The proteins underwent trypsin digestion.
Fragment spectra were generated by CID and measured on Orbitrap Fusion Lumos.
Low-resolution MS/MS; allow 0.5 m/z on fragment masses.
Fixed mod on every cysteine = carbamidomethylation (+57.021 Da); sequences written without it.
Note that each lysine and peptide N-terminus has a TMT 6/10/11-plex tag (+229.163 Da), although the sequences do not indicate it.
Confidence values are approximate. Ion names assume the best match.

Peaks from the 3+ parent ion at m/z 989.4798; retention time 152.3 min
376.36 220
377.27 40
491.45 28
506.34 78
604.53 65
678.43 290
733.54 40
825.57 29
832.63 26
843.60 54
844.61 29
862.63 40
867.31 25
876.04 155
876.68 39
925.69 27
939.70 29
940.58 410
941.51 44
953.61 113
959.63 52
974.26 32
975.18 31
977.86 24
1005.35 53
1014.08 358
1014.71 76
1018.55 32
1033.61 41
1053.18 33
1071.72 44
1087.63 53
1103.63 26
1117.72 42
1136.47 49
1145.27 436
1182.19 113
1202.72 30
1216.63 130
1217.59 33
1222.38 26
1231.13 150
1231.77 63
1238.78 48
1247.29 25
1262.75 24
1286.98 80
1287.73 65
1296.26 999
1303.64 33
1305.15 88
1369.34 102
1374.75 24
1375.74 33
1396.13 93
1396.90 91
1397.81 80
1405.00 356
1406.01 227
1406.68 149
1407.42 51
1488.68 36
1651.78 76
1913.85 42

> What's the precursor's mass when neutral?
Computed: 2965.418 Da. Method: (m/z − 1.00728) × 3.

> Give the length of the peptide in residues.
It has 21 residues.

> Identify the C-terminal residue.
Lysine, i.e. K.

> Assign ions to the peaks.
{"376.36": "y1 +K", "491.45": "y2 +D", "604.53": "y3 +L", "733.54": "y4 +E", "862.63": "y5 +E", "1018.55": "y6 +R", "832.63": "y12^2", "876.04": "y13^2 +S", "1014.08": "y15^2 +FE", "1071.72": "y16^2 +D", "1145.27": "y17^2 +F", "1202.72": "y18^2 +D", "1231.13": "y19^2 +G", "506.34": "b2 +FE", "678.43": "b4 +GD", "825.57": "b5 +F", "1087.63": "b7 +DF", "1216.63": "b8 +E", "1303.64": "b9 +S", "1374.75": "b10 +A", "1488.68": "b11 +N", "1053.18": "b16^2", "1117.72": "b17^2 +E", "1182.19": "b18^2 +E", "1238.78": "b19^2 +L", "1262.75": "y8-17", "940.58": "y14^2 or b6", "1217.59": "b8 iso1"}

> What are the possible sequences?
FEGDFDFESANAQFNREELDK
Reliability: 0.99

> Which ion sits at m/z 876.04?
You are looking at y13^2 at m/z 876.04, which corresponds to the last 13 residues (SANAQFNREELDK), charge 2+.

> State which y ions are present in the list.
y1, y2, y3, y4, y5, y6, y12, y13, y15, y16, y17, y18 and y19.

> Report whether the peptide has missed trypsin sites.
1 skipped, after R16.

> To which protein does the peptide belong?
Protein LSM14 homolog B (LSM14B, Q9BX40), residues 249 to 269.